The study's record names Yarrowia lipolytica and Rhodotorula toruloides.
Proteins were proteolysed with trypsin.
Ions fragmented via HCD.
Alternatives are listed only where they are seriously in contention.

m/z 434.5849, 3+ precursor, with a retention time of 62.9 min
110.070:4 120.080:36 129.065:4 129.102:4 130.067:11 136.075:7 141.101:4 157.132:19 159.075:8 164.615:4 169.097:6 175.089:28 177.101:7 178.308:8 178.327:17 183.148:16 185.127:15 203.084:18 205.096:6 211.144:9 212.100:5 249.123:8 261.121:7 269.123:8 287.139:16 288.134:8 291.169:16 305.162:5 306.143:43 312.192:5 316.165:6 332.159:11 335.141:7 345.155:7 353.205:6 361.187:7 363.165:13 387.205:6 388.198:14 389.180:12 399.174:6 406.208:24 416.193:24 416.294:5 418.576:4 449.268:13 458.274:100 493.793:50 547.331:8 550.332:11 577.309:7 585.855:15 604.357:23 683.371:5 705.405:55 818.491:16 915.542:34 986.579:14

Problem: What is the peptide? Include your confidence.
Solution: MAIAPITGMLRK
ID confidence: firm, 99%

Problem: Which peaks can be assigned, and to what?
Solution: 129.102 y_1-H2O | 141.101 AP-CO internal | 157.132 AI-CO internal | 159.075 TG internal | 169.097 AP internal | 175.089 a_2 | 183.148 PI-CO internal | 185.127 AI internal | 203.084 b_2 | 211.144 PI internal | 312.192 PIT internal | 316.165 b_3 | 353.205 y_6(2+) | 387.205 b_4 | 416.294 y_3 | 449.268 y_8-H2O(2+) | 458.274 y_8(2+) | 493.793 y_9(2+) | 547.331 y_4 | 550.332 y_10(2+) | 585.855 y_11(2+) | 604.357 y_5 | 705.405 y_6 | 818.491 y_7 | 915.542 y_8 | 986.579 y_9

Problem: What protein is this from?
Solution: Uncharacterized protein (AAT19DRAFT_11528, A0A2S9ZX11, Rhodotorula toruloides), residues 1 to 12 (other genes whose proteins hold it: 4).

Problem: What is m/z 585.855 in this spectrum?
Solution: m/z 585.855: y_11(2+), the last 11 residues (AIAPITGMLRK), charge 2+.

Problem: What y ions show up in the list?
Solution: y3, y4, y5, y6, y7, y8, y9, y10 and y11.

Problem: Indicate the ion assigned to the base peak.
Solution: m/z 458.274 represents y_8(2+), namely the last 8 residues (PITGMLRK), charge 2+.